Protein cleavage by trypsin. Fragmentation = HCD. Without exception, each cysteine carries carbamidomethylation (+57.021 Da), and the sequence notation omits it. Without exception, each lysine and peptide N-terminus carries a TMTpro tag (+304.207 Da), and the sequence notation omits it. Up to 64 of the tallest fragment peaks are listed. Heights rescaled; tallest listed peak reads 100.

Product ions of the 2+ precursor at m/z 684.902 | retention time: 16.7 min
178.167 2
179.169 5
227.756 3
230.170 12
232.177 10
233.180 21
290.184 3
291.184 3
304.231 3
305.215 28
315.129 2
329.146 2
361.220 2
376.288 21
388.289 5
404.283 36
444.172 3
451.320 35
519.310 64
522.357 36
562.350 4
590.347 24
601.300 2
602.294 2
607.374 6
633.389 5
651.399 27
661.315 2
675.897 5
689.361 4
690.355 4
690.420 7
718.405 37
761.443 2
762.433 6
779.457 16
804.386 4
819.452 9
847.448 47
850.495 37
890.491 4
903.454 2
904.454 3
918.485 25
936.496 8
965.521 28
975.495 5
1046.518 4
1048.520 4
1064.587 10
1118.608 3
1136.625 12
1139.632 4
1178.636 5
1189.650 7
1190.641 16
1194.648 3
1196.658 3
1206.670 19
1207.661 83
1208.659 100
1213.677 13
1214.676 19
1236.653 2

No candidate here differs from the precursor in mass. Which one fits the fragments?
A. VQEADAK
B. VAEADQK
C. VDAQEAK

C, VDAQEAK.

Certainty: 99%
Ion assignments: y1 (451.320); y2 (522.357); y3 (651.399); y4 (779.457); y5 (850.495); y6 (965.521); b1 (404.283); b2 (519.310); b3 (590.347); b4 (718.405); b5 (847.448); b6 (918.485); y3-18 (633.389); y4-18 (761.443); y4-17 (762.433); a1 (376.288); a3 (562.350); a5 (819.452); a6 (890.491); parent-18^2+ (675.897); internal DAQ (315.129); internal AQE (329.146); internal DAQE (444.172); cleaved tag (305.215)